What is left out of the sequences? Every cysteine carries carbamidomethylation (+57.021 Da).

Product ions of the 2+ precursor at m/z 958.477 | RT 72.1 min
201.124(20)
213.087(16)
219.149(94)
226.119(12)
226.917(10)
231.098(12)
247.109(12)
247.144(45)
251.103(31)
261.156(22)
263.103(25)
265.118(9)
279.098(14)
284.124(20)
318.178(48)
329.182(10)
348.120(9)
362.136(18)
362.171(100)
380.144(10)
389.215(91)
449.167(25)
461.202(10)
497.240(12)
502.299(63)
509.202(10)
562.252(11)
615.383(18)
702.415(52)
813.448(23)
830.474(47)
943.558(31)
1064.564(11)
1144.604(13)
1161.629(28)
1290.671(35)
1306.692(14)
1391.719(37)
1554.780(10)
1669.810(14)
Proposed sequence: VFDYTEW[Dioxidation]IQSIIAGNK (confidence 90%)
Molecular formula: C88H130N20O28
Residues whose order the peaks leave open: V1-F2, N15-K16
Fragment matches: 362.171 is b3, 219.149 is a2, 389.215 is y4, 502.299 is y5, 702.415 is y7, 318.178 is y3, 830.474 is y8, 247.144 is b2, 1391.719 is y12, 1290.671 is y11, 251.103 is int DY-CO, 943.558 is y9, 1161.629 is y10, 263.103 is int FD, 449.167 is int TEW[Dioxidation], 813.448 is y8-NH3, 261.156 is y2, 201.124 is int SI, 615.383 is y6, 362.136 is int DYT-H2O, 213.087 is int TE-H2O, 1669.810 is y14, 279.098 is int DY, 1144.604 is y10-NH3, 231.098 is int TE, 247.109 is int YT-H2O, 562.252 is int TEW[Dioxidation]I, 329.182 is int IQS, 1554.780 is y13, 461.202 is int EW[Dioxidation]I, 380.144 is int DYT, 265.118 is int YT, 348.120 is int EW[Dioxidation]

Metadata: Proteins were digested with trypsin. How were the spectra acquired? On Orbitrap Exploris 480, using HCD.